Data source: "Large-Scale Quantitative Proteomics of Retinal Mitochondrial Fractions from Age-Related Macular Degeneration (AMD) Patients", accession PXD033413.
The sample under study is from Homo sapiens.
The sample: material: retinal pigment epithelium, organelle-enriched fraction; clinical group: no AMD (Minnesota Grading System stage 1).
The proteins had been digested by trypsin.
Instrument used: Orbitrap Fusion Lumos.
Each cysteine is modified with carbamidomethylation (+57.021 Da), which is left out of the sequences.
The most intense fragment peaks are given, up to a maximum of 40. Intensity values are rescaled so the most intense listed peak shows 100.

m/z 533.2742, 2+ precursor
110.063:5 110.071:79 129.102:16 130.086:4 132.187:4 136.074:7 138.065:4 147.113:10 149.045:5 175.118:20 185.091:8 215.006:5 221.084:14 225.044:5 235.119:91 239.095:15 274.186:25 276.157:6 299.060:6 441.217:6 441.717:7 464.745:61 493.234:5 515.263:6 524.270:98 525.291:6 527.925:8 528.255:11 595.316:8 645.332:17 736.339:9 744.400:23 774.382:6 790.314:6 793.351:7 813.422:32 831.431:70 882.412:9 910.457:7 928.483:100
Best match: HPSVNQEVR
Confidence in the match: almost certain, 99%
Precursor mass error: -2.3 ppm; Explained intensity: 75%; Bond coverage: 6 of 8; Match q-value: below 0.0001; Observed mass: 1064.534 Da; Stretches of unproven order: N5-E7
Peak assignments:
  110.07 imm H
  175.12 y1
  185.09 int PS
  235.12 b2
  274.19 y2
  464.75 y8++
  524.27 parent-H2O++
  645.33 y5
  744.40 y6
  813.42 y7-H2O
  831.43 y7
  928.48 y8